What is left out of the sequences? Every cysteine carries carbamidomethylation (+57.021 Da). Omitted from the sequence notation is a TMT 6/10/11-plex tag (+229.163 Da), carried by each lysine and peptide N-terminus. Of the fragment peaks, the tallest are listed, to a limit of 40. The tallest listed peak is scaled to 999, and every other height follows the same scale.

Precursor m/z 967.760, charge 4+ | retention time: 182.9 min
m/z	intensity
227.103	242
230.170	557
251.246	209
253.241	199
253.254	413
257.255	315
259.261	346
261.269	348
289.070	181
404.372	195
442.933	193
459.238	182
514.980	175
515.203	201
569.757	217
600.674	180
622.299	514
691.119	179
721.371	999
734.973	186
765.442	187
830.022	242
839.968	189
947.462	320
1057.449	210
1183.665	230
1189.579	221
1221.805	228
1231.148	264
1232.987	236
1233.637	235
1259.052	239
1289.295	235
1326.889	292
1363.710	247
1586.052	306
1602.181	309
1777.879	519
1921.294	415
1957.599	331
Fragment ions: 1231.148 (y17^2), 459.238 (b2), 622.299 (b3), 721.371 (b4), 947.462 (b6), 230.170 (tag ion)
Candidates:
1) DNYVPEISFIDQNDIIEVDPDTKEMLK (60%)
Observed mass: 3867.011 Da

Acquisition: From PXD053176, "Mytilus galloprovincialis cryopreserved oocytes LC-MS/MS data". The sample analysed here came from Mytilus galloprovincialis. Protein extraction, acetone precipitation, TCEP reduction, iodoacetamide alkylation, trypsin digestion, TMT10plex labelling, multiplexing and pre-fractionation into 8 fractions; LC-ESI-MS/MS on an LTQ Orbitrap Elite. Sample details: material: oocytes; multiplexed conditions: seawater control, DMSO 1.5 M, ethylene glycol 1.5 M, each cryoprotectant with flash freezing or monitored slow freezing; fraction: 4. Protease used: trypsin. Measurements were performed with LTQ Orbitrap Elite as the instrument.